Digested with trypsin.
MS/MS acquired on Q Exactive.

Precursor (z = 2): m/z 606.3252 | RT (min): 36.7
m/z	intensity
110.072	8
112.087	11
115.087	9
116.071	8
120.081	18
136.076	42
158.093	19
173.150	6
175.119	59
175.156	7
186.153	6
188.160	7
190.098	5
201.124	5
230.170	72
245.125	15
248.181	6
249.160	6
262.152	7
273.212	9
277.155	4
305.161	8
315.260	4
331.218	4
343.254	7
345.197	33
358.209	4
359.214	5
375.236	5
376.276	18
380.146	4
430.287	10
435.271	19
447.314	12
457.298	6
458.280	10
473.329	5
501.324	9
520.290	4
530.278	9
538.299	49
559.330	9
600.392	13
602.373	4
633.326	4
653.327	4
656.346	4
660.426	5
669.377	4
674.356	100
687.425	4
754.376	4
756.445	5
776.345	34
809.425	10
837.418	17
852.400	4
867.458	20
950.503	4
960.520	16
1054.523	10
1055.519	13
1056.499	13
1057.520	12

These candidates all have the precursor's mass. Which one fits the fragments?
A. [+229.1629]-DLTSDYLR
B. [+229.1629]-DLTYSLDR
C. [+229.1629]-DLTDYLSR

Which one? C, [+229.1629]-DLTDYLSR. Match counts for b and y ions: 7 for A, 8 for B and 13 for C.

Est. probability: 99%
Fragment ions:
| m/z | ion |
|---|---|
| 112.09 | R-NH3 immonium |
| 136.08 | Y immonium |
| 158.09 | y1-NH3 |
| 175.12 | y1 |
| 201.12 | int LS |
| 230.17 | whole tag |
| 245.13 | y2-NH3 |
| 249.16 | int YL-CO |
| 262.15 | y2 |
| 277.16 | int YL |
| 345.20 | b1 |
| 358.21 | y3-NH3 |
| 375.24 | y3 |
| 380.15 | int TDY |
| 430.29 | a2 |
| 458.28 | b2 |
| 520.29 | y4-H2O |
| 538.30 | y4 |
| 559.33 | b3 |
| 653.33 | y5 |
| 656.35 | b4-H2O |
| 674.36 | b4 |
| 754.38 | y6 |
| 809.43 | a5 |
| 837.42 | b5 |
| 867.46 | y7 |
| 950.50 | b6 |
Likely also present: [+229.1629]-ENGMDIFR, charge 2, m/z 605.80; its peaks: y3 435.27, b3 530.28, b5 776.35, y7 852.40